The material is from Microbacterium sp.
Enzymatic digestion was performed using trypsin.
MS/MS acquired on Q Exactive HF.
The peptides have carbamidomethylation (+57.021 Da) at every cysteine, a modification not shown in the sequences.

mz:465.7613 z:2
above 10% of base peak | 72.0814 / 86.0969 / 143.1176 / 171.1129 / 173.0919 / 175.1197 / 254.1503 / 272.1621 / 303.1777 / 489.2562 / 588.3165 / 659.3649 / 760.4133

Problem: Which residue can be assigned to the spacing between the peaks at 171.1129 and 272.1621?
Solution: The residue mass of threonine (T) is 101.0477, which matches the gap of 101.0492.

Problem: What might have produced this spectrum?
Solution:
1) VATAVWAGR (high)

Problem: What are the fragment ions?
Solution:
72.08	imm(V)
143.12	a2
171.11	b2
173.09	int AT
175.12	y1
254.15	b3-H2O
272.16	b3
303.18	y3
489.26	y4
659.36	y6
760.41	y7

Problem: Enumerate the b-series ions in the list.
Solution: b2 and b3.

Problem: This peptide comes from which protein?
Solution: Transglycosylase domain-containing protein (PWF71_13060, A0AAJ5V9S9, Microbacterium maritypicum), residues 667 to 675 (shared; other genes: 3).

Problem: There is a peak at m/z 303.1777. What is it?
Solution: Ion: y3. m/z: 303.1777. Corresponds to the last 3 residues (AGR), charge 1+.

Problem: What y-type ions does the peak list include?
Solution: y1, y3, y4, y6 and y7.